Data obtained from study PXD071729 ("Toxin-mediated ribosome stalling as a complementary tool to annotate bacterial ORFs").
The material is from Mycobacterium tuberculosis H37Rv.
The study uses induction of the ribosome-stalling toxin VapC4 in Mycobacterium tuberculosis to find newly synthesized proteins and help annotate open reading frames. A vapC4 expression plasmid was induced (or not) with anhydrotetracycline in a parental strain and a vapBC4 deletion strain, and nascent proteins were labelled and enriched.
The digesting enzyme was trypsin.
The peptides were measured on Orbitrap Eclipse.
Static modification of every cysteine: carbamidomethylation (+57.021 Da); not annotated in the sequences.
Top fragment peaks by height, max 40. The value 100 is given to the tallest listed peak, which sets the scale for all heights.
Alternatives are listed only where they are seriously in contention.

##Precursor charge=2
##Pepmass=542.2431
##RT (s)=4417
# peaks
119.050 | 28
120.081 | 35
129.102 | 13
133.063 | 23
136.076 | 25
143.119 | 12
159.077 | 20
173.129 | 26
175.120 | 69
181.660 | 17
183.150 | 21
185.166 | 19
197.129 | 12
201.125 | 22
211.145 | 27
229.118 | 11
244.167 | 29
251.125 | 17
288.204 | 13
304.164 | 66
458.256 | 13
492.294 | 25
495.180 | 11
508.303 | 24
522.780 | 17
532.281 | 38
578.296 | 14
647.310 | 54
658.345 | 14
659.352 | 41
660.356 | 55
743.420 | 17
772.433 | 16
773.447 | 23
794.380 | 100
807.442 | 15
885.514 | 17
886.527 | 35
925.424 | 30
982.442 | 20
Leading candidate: TGMFDLDER
Confidence: 99%
Elemental formula: C45H70N12O17S | Precursor error: +1.3 ppm | Bonds covered: 7 of 8 | Organism: Mycobacterium tuberculosis | Precursor neutral mass: 1082.472 Da | Order not fixed by the main ion series: L6-D7
Annotated peaks: y6 = 794.380; y1 = 175.120; y2 = 304.164; y5 = 647.310; y4 = 532.281; imm. F = 120.081; y7 = 925.424; b2 = 159.077; y8 = 982.442